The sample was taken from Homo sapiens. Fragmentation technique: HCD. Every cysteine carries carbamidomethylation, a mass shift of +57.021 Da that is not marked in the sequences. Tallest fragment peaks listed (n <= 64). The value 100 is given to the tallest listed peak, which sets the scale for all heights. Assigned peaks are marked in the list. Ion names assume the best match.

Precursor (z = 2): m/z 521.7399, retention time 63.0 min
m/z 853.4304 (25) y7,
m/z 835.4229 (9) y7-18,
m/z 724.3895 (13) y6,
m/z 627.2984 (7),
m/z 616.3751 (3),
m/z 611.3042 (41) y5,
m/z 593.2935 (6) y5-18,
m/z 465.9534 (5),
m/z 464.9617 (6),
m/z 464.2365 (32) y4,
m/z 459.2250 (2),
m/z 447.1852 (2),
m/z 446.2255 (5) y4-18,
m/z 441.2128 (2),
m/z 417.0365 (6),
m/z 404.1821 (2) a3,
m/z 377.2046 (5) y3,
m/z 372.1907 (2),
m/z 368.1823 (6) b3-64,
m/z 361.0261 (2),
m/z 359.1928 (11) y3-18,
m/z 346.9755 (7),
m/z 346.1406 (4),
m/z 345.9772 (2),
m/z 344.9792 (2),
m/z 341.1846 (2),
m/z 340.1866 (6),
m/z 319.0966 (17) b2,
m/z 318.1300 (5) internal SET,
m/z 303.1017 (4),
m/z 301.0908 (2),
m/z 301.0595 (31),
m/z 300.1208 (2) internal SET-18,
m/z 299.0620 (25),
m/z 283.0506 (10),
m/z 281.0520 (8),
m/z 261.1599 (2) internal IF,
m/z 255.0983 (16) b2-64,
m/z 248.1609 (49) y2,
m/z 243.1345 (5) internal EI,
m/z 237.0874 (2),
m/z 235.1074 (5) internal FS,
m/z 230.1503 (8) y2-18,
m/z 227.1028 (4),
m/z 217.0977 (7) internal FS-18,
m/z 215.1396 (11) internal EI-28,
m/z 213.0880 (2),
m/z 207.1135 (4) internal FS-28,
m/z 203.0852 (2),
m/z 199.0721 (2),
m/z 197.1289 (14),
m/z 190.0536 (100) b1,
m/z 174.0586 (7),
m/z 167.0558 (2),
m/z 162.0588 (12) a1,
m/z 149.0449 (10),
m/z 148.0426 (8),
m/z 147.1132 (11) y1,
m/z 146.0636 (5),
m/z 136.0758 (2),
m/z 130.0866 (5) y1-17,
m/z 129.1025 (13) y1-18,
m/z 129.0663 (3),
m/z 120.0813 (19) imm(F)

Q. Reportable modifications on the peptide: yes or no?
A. Yes, specifically acetylation on the N-terminus and oxidation on M1.

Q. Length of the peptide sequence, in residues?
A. Peptide length = 8 residues.

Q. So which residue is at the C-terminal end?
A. Lysine, written K.

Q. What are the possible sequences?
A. (ac)-M(ox)EIFSETK
Chance of being right: 0.99